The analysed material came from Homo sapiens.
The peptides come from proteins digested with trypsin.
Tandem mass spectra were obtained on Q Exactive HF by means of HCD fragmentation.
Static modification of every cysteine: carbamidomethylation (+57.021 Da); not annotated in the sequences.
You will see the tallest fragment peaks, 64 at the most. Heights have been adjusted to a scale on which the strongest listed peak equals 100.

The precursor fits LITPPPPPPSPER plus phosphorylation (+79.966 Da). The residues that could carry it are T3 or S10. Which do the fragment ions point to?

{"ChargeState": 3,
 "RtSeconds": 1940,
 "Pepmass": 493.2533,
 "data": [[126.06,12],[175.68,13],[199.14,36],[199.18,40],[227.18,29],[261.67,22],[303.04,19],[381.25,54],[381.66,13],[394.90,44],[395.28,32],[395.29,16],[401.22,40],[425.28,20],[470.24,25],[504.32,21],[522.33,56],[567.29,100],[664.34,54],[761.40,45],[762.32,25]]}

Site assignment: S10 (LITPPPPPPS[Phospho]PER). Placement on S10 fits b4 at 425.28, b5 at 522.33 and y6 at 762.32; placement on T3 does not.

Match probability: 0.99
Peaks accounted for:
y3: 401.22
y6: 762.32
y6^2: 381.66
b2: 227.18
b4: 425.28
b5: 522.33
y4-98: 470.24
y5-98: 567.29
y6-98: 664.34
y7-98: 761.40
b5-18: 504.32
a2: 199.18